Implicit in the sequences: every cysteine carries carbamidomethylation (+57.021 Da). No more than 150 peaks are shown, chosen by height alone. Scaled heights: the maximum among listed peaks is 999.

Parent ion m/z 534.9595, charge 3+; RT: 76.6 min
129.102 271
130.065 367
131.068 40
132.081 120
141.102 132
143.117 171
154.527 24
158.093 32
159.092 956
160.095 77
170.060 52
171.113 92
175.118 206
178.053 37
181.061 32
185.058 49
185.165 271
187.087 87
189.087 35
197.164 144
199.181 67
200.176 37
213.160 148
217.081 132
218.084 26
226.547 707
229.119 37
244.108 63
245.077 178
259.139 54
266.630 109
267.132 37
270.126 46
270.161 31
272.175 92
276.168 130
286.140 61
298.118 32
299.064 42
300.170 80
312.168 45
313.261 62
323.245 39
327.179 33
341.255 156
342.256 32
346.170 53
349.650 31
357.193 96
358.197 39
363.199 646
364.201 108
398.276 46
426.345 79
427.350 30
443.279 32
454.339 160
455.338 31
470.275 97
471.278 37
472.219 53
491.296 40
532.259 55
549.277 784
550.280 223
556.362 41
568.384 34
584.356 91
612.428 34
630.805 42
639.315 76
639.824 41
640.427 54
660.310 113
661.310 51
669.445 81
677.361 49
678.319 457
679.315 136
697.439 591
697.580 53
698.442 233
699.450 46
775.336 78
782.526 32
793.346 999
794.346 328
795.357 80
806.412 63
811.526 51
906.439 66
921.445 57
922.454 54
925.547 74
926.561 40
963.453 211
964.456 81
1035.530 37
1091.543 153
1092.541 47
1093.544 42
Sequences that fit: {"KVIIWGIDEWSTR": 0.99}
Modifications: none; Elemental formula: C75H115N19O20; Explained intensity: 72%; Bonds covered: 10 of 12; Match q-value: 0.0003; Source protein: ABC transporter substrate-binding protein (CBS1_09695, A0ABX5QTY2); Location: 287-299; Order not shown by the fragments: K1-I3
Fragment assignments: 793.346 [y6], 159.092 [imm W], 549.277 [y4], 363.199 [y3], 697.439 [b6], 678.319 [y5], 794.346 [y6 isotope], 185.165 [int. VI-CO], 698.442 [b6 isotope], 550.280 [y4 isotope], 963.453 [y8], 175.118 [y1], 245.077 [int. DE], 143.117 [int. GI-CO], 454.339 [b4], 341.255 [b3], 213.160 [int. VI], 217.081 [int. DE-CO], 276.168 [y2], 660.310 [y5-H2O], 266.630 [y4-NH3(2+)], 364.201 [y3 isotope], 470.275 [int. IIWG], 357.193 [int. IWG], 171.113 [int. GI], 272.175 [int. IW-CO], 669.445 [a6], 964.456 [y8 isotope], 795.357 [y6 2nd isotope], 300.170 [int. IW], 426.345 [a4], 775.336 [y6-H2O], 160.095 [imm W isotope], 925.547 [b8], 906.439 [y7], 244.108 [int. WG], 313.261 [a3], 286.140 [int. GID], 532.259 [y4-NH3], 259.139 [y2-NH3], 640.427 [b5], 472.219 [int. WGID], 346.170 [y3-NH3], 661.310 [y5-H2O isotope], 699.450 [b6 2nd isotope], 323.245 [b3-H2O], 358.197 [int. IWG isotope], 267.132 [y4-NH3(2+) isotope], 229.119 [int. ID], 471.278 [int. IIWG isotope], 200.176 [a2], 189.087 [int. ST], 342.256 [b3 isotope], 158.093 [y1-NH3], 427.350 [a4 isotope], 218.084 [int. DE-CO isotope]

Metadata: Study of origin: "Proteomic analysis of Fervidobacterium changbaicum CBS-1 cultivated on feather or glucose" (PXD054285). The analysed material came from Fervidobacterium changbaicum. The sample: strain: CBS-1; genome: CP026721. Proteins were subjected to digestion with trypsin. Note that the instrument was Orbitrap Exploris 480.